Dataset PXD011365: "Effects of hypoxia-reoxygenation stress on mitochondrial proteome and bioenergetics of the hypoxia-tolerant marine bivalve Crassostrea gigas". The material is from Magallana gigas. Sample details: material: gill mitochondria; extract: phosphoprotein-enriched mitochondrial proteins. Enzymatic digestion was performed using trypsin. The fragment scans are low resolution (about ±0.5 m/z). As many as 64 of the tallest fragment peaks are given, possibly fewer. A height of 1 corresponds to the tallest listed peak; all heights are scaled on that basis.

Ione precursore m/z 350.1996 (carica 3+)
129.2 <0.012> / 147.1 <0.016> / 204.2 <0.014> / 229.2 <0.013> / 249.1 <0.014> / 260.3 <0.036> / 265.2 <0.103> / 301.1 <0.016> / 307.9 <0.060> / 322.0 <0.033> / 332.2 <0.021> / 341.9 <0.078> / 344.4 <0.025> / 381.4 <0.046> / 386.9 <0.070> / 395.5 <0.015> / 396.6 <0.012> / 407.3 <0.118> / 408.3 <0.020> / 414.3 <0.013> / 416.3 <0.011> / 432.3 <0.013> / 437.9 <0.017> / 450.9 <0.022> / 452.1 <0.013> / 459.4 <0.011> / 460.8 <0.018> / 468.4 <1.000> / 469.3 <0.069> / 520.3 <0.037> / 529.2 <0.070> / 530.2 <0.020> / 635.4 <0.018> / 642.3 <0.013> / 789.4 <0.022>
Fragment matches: y7++ (468.4) | y3 (407.3) | b4++ (265.2) | b4 (529.2) | y6++ (386.9) | y4 (520.3) | y2 (260.3) | precursor-H2O+++ (344.4) | b6 (789.4) | y3 isotope (408.3) | b4 isotope (530.2) | y5 (635.4) | b5 (642.3)
ID: LYHDIFLK - 50%; or LYHDIFIK - 50%
These differ only by I and L, which have the same mass.
Measured neutral mass: 1047.577 Da